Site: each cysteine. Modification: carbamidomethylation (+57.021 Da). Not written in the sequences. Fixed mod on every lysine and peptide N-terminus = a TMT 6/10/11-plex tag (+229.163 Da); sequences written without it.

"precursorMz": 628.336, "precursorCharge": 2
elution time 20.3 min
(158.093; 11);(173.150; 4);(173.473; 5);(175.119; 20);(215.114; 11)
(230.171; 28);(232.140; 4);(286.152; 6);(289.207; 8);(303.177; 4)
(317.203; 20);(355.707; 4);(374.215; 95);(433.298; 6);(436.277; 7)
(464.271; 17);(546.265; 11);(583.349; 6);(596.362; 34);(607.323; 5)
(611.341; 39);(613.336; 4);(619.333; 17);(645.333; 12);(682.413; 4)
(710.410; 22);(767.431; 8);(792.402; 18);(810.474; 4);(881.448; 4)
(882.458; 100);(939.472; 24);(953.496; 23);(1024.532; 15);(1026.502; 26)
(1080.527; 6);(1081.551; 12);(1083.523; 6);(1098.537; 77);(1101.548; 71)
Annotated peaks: 175.119 is y1; 232.140 is y2; 303.177 is y3; 374.215 is y4; 546.265 is y6; 645.333 is y7; 792.402 is y8; 939.472 is y9; 317.203 is b1; 464.271 is b2; 611.341 is b3; 710.410 is b4; 767.431 is b5; 882.458 is b6; 953.496 is b7; 1024.532 is b8; 1081.551 is b9; 158.093 is y1-NH3; 215.114 is y2-NH3; 286.152 is y3-NH3; 289.207 is a1; 436.277 is a2; 583.349 is a3; 682.413 is a4; 619.333 is p-H2O++; 230.171 is tag ion
Suggested sequence: SFFVGDAAGR (prob. 0.99)
Formula: C54[13C]4H87N14[15N]O16
Calculated mass: 1254.6560 Da
Explained intensity: 68%
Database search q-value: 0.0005
Source protein: Crossover junction endonuclease MUS81-like HHH domain-containing protein (CHLRE_09g388726v5, A0A2K3DDZ0)
Precursor neutral mass: 1254.657 Da
Order not shown by the fragments: none

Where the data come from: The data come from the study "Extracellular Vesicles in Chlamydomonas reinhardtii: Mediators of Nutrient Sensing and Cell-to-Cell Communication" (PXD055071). Organism of origin: Chlamydomonas reinhardtii. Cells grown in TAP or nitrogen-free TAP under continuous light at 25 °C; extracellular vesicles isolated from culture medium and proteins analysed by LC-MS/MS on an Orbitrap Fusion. Sample details: material: extracellular vesicles from culture medium. Proteolysis: trypsin. Tandem mass spectra were obtained on Orbitrap Fusion by means of HCD fragmentation.